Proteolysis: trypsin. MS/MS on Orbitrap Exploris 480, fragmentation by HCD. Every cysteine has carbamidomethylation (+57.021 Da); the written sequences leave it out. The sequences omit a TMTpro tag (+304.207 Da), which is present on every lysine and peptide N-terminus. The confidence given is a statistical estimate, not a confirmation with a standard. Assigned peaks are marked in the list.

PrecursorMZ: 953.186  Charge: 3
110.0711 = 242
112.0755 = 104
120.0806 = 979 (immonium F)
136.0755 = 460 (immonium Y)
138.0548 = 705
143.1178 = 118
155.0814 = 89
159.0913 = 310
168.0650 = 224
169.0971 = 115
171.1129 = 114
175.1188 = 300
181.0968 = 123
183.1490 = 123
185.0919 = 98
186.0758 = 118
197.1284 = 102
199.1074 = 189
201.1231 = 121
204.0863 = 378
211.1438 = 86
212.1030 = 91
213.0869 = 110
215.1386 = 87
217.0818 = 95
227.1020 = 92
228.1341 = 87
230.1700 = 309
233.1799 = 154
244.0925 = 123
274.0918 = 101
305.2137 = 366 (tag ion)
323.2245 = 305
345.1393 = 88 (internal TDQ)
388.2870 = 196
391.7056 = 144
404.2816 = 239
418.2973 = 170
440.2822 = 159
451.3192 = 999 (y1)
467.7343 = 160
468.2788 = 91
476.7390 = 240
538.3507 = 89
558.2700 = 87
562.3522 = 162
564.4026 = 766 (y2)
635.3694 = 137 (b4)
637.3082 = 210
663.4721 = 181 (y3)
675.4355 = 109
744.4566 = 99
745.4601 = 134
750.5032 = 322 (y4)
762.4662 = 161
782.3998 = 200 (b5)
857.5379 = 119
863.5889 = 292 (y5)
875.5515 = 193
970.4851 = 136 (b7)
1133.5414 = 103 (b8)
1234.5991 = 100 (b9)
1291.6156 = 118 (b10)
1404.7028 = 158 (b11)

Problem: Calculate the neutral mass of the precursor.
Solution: By the relation M = (m/z − 1.00728) × 3, M is 2856.536 Da.

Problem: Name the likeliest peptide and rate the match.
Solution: STAAM[Oxidation]STYTGIFTDQVLSVLK
Confidence: high, 99%
Alternatives: -

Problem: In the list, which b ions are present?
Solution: b4, b5, b7, b8, b9, b10 and b11.

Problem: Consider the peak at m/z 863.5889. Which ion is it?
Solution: What appears at m/z 863.5889 is y5, namely the last 5 residues (LSVLK), charge 1+.